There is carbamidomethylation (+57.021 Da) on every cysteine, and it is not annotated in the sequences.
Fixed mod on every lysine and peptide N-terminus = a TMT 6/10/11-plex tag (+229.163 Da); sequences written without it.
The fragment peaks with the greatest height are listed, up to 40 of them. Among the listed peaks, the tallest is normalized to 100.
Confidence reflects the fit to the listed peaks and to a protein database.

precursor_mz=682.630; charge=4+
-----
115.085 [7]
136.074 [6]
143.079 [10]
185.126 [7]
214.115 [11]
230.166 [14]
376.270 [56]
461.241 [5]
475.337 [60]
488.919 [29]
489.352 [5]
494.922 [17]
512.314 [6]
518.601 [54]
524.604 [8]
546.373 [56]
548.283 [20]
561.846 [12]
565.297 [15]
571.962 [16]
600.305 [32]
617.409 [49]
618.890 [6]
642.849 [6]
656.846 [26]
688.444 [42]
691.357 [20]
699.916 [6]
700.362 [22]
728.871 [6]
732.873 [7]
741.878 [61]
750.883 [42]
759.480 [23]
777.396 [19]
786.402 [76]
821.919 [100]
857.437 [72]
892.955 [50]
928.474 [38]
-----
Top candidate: VERDIGEGNLSTAAAAALAAAAVK
ID confidence: very high
Modifications: only the fixed ones | Molecular formula: C112[13C]8H205N31[15N]2O38 | Monoisotopic mass: 2726.5332 Da | Explained intensity: 80% | Bond coverage: 15 of 23 | Organism: Mus musculus | Measured neutral mass: 2726.491 Da | Stretches of unproven order: V1-N9
Peak annotations:
* 115.085 = int. AA-CO
* 143.079 = int. AA
* 185.126 = int. AL
* 214.115 = int. AAA
* 230.166 = whole tag
* 376.270 = y1
* 475.337 = y2
* 546.373 = y3
* 600.305 = b9^2
* 617.409 = y4
* 656.846 = b10^2
* 688.444 = y5
* 691.357 = b11-H2O^2
* 700.362 = b11^2
* 741.878 = b12-H2O^2
* 750.883 = b12^2
* 759.480 = y6
* 777.396 = b13-H2O^2
* 786.402 = b13^2
* 821.919 = b14^2
* 857.437 = b15^2
* 892.955 = b16^2
* 928.474 = b17^2

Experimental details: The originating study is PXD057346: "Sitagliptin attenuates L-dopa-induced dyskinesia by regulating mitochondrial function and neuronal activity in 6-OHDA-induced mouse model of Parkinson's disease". The specimen is from Mus musculus. Conditions of this sample: run type: fraction series; material: striatum; mixed conditions: vehicle + L-dopa and sitagliptin + L-dopa; fraction: fraction 11. Proteolysis: trypsin. The peptide ions were fragmented by HCD; the mass spectrometer was Orbitrap Exploris 240.